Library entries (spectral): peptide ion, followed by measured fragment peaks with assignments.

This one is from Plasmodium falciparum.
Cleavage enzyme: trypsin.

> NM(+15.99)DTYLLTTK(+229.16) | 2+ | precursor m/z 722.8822
110.07(195); 136.08(147) <Y immonium>; 170.09(99); 176.16(52);
181.06(245); 182.07(51); 183.15(90); 188.16(78);
211.14(92); 230.17(999) <cleaved tag>; 245.06(93) <b2-NH3>; 248.18(97);
262.09(257) <b2>; 273.21(271); 301.21(423); 376.27(476) <y1>;
377.11(108) <b3>; 445.30(332); 460.15(108) <b4-H2O>; 461.13(51) <b4-NH3>;
477.32(274) <y2>; 478.16(88) <b4>; 483.35(53); 511.34(123);
578.37(565) <y3>; 619.36(158); 624.43(56); 686.44(60);
687.44(66); 690.90(57); 691.45(451) <y4>; 804.54(300) <y5>;
821.42(139); 826.49(105); 934.50(94); 967.60(146) <y6>;
1000.55(69); 1144.64(254); 1183.67(55) <y8>; 1287.72(93)
Confidence: high, 99%

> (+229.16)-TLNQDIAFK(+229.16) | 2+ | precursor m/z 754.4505
103.04(44); 110.07(283); 120.08(97) <F immonium>; 133.09(42);
136.08(184); 173.15(69); 175.12(144); 175.16(144);
184.07(41); 188.16(83); 230.17(999) <cleaved tag>; 247.20(98);
248.18(177); 273.21(205); 274.19(38); 291.22(155);
303.22(73) <a1>; 313.24(44); 331.22(154) <b1>; 366.23(168);
371.19(623); 376.28(332) <y1>; 444.30(132) <b2>; 483.21(111);
491.27(75); 523.34(116) <y2>; 594.38(164) <y3>; 620.36(100);
707.46(147) <y4>; 736.40(73); 745.44(96) <prec-H2O²⁺>; 745.93(145) <prec-NH3²⁺>;
801.43(264) <b5>; 822.48(74) <y5>; 914.51(80) <b6>; 985.55(42) <b7>;
1064.59(34) <y7>; 1132.61(34) <b8>; 1350.76(168); 1351.76(266)
Confidence: high, 99%

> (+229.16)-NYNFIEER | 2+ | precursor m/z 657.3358
102.06(100) <E immonium>; 110.07(203); 112.09(90) <R-NH3 immonium>; 115.09(68);
116.07(127); 120.08(308) <F immonium>; 136.08(155) <Y immonium>; 158.09(187) <y1-NH3>;
175.12(898) <y1>; 175.16(93); 188.16(107); 230.17(999) <cleaved tag>;
247.20(292); 248.18(172); 269.12(93); 286.15(58) <y2-H2O>;
287.13(100) <y2-NH3>; 304.16(673) <y2>; 311.16(57); 316.22(88) <a1>;
344.21(275) <b1>; 376.27(69); 398.17(67); 479.28(65) <a2>;
507.28(160) <b2>; 514.36(59); 532.37(121); 621.32(495) <b3>;
648.82(194) <prec-NH3²⁺>; 740.39(200) <a4>; 768.39(560) <b4>; 807.40(67) <y6>;
853.48(67) <a5>; 881.47(213) <b5>; 970.46(107) <y7>; 1010.51(229) <b6>;
1084.50(126); 1139.53(113); 1156.54(422); 1157.54(621)
Confidence: high, 99%

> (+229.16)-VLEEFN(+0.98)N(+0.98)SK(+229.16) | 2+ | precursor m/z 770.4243
110.07(132); 120.08(105) <F immonium>; 136.08(111); 173.15(28);
175.12(93); 175.16(106); 185.07(28); 188.16(105);
230.17(999) <cleaved tag>; 247.20(71); 248.18(179); 252.24(49);
268.24(192); 272.17(76); 273.21(54); 301.24(195) <a1>;
311.24(181); 313.24(49); 329.24(271) <b1>; 345.20(91);
376.28(282) <y1>; 442.32(94) <b2>; 463.31(832) <y2>; 521.29(51);
571.36(148) <b3>; 571.88(174); 578.33(233) <y3>; 603.88(101);
621.34(28); 700.41(102) <b4>; 738.40(254); 761.41(57) <prec-H2O²⁺>;
840.43(64) <y5>; 847.47(50) <b5>; 962.50(189) <b6>; 980.51(28);
1077.53(303) <b7>; 1098.51(47) <y7>; 1211.60(92) <y8>; 1382.70(155)
Confidence: high, 99%